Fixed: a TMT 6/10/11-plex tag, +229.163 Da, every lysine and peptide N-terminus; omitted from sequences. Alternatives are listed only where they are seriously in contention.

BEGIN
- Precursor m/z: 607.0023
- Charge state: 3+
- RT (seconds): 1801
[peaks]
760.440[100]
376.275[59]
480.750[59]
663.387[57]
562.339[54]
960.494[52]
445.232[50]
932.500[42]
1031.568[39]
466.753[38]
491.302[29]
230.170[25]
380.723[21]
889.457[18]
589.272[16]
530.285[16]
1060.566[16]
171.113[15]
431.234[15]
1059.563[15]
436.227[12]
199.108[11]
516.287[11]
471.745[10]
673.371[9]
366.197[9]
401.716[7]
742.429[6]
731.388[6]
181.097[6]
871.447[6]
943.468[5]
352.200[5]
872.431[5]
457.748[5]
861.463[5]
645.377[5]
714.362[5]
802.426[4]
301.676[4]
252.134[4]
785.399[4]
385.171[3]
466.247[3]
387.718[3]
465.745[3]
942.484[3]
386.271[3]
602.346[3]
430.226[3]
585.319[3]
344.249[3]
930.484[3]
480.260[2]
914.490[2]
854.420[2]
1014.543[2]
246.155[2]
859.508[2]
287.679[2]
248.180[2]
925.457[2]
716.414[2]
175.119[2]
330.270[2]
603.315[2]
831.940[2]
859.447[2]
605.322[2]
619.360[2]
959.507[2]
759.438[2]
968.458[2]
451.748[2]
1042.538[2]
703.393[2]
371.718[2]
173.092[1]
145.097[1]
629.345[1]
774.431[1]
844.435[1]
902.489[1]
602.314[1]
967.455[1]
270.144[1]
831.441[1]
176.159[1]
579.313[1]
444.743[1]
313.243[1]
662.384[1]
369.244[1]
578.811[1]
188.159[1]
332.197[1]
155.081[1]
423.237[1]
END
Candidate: RSEEASAVPTADK - 0.99
Calculated mass: 1817.9889 Da
Mass error: -2.1 ppm
Explained intensity: 83%
Bond coverage: 11 of 12
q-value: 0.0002
From protein: Uncharacterized protein, isoform B (Spar, M9PDX2)
Protein positions: 77-89
Taxon: Drosophila melanogaster
Order not shown by the fragments: S2-E3
Peak labels:
- y(1), 376.28
- y(2), 491.30
- y(2)(2+), 246.16
- y(3), 562.34
- y(4), 663.39
- y(4)(2+), 332.20
- y(5), 760.44
- y(5)(2+), 380.72
- y(6), 859.51
- b(1), 386.27
- b(3), 602.35
- b(3)(2+), 301.68
- b(4), 731.39
- b(4)(2+), 366.20
- b(5), 802.43
- b(5)(2+), 401.72
- b(6), 889.46
- b(6)(2+), 445.23
- b(7), 960.49
- b(7)(2+), 480.75
- b(8), 1059.56
- b(8)(2+), 530.29
- b(9)(2+), 578.81
- y(4)-H2O, 645.38
- y(5)-H2O, 742.43
- y(5)-H2O(2+), 371.72
- b(3)-NH3, 585.32
- b(4)-NH3, 714.36
- b(5)-NH3, 785.40
- b(6)-H2O, 871.45
- b(6)-NH3, 872.43
- b(6)-H2O(2+), 436.23
- b(7)-H2O, 942.48
- b(7)-NH3, 943.47
- b(7)-H2O(2+), 471.75
- b(8)-NH3, 1042.54
- a(4), 703.39
- a(5), 774.43
- a(6), 861.46
- a(7), 932.50
- a(8), 1031.57
- TA-CO internal, 145.10
- TA-H2O internal, 155.08
- AV internal, 171.11
- TA internal, 173.09
- PT-H2O internal, 181.10
- PT internal, 199.11
- PTA-H2O internal, 252.13
- PTA internal, 270.14
- PTAD internal, 385.17
- intact tag, 230.17
- b(9)(2+) M+1, 579.31
- b(8) M+1, 1060.57

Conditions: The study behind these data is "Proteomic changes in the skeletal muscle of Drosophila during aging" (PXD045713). Species of origin: Drosophila melanogaster. Recorded for this sample: run type: fraction series; strain: w1118; material: thorax (skeletal muscle), male; mixed conditions: age 1 week and 8 weeks; fraction: 1. The proteins were cleaved with trypsin. Instrument = Orbitrap Fusion; fragmentation = HCD.